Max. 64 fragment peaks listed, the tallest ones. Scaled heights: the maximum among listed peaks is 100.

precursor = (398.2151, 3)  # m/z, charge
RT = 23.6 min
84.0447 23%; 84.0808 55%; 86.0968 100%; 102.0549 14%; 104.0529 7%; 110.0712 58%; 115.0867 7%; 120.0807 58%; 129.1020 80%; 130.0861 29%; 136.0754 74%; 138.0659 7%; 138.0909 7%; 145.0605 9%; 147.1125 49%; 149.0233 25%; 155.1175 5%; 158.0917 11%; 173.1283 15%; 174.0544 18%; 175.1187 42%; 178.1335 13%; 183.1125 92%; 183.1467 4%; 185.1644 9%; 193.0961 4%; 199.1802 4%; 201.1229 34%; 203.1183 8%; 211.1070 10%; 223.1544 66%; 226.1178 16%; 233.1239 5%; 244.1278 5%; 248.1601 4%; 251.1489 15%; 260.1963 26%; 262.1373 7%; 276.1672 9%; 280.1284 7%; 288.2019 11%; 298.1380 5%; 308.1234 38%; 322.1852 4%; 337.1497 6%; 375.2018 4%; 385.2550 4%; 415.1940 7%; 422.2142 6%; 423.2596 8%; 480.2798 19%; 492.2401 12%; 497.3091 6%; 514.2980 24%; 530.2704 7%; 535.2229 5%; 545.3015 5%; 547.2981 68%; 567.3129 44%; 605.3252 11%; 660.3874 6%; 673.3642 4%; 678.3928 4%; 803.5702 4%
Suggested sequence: VGSGSYKPLER
Match confidence: 0.90
Elemental formula: C52H85N15O17; Monoisotopic mass: 1191.6248 Da; Mass error: -1.1 ppm; Stretches of unproven order: V1-S3, G4-K7, P8-E10
Annotation:
* 84.0447 = imm E-H2O
* 84.0808 = imm K-NH3
* 86.0968 = imm L/I
* 102.0549 = imm E
* 129.1020 = a(2)
* 136.0754 = imm Y
* 158.0917 = y(1)-NH3
* 175.1187 = y(1)
* 226.1178 = b(3)-H2O
* 244.1278 = b(3)
* 308.1234 = internal GSY
* 514.2980 = y(4)

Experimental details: Sample from Schistosoma mansoni. Sample details: material: male posterior third (back end); time: adult, 45 days after mouse infection; sex: male. Protein digestion was performed with trypsin.